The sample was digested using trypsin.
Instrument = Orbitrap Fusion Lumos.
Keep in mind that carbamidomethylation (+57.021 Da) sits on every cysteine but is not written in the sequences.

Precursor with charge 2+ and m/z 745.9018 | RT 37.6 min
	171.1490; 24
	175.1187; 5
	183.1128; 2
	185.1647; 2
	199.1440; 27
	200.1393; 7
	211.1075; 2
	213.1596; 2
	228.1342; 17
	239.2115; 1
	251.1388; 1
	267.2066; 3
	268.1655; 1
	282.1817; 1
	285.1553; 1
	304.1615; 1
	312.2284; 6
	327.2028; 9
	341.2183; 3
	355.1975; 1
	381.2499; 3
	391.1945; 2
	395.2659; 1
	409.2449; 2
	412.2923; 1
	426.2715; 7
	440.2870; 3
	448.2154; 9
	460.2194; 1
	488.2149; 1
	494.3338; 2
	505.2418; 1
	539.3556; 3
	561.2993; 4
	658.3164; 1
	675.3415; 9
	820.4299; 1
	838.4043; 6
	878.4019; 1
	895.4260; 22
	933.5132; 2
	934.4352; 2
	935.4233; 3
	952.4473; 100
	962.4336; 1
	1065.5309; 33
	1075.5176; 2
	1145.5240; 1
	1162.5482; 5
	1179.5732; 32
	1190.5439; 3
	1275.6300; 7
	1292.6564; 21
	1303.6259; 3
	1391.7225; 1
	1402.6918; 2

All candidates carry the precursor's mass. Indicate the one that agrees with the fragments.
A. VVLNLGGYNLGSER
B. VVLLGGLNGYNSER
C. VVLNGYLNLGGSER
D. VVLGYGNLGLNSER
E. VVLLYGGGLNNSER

A, VVLNLGGYNLGSER.

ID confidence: 99%
Explained peaks: {"a2": 171.15, "y1": 175.12, "int VL-CO": 185.16, "b2": 199.14, "int LN-CO": 200.14, "int VL": 213.16, "int LN": 228.13, "int NLG": 285.16, "y2": 304.16, "b3": 312.23, "int VLN": 327.20, "int LNL": 341.22, "y3": 391.19, "b4-NH3": 409.24, "b4": 426.27, "int VLNL": 440.29, "y4": 448.22, "b5": 539.36, "y5": 561.30, "y6-NH3": 658.32, "y6": 675.34, "y7": 838.40, "y8-NH3": 878.40, "y8": 895.43, "y9-H2O": 934.44, "y9-NH3": 935.42, "y9": 952.45, "y10": 1065.53, "y11-NH3": 1162.55, "y11": 1179.57, "y12-NH3": 1275.63, "y12": 1292.66, "y13": 1391.72}